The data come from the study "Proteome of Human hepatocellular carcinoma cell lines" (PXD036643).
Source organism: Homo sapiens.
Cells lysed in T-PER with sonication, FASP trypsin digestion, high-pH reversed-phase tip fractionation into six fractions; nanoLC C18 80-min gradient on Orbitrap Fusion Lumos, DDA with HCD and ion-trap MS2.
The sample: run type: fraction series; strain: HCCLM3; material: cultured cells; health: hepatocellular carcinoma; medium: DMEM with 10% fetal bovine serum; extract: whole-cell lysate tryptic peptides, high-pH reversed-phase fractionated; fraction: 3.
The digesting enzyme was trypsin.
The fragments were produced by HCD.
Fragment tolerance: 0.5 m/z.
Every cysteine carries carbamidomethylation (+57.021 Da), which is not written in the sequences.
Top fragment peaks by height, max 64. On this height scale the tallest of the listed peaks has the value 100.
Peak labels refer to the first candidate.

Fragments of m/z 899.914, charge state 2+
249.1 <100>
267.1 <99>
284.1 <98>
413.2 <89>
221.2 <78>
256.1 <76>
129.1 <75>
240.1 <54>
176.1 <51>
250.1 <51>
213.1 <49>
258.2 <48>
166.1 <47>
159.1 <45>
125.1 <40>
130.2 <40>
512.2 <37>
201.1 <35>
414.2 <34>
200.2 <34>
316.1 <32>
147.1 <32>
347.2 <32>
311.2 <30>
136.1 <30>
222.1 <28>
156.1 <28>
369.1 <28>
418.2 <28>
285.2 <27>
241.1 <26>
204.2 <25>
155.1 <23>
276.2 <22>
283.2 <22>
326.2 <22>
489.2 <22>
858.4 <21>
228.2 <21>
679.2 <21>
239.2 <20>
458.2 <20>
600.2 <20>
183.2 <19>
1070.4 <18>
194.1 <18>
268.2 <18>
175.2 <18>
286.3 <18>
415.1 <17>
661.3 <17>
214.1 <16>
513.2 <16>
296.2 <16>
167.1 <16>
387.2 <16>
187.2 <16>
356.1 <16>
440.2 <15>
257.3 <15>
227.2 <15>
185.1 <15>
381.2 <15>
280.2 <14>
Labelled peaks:
ion	m/z
y1	147.1
y2	284.1
y4	512.2
y7	858.4
b2	258.2
y1-H2O	129.1
b2-H2O	240.1
b3-NH3	356.1
a4	458.2
y4 M+1	513.2
Call: EKDLAQQQMQSDLDK + a sodium ion in place of a proton (+21.982 Da) (site open), probability 40%; ISPASYNKEESEQMGK as its M+1 isotope, probability 10%
More than one sequence is compatible with the scan.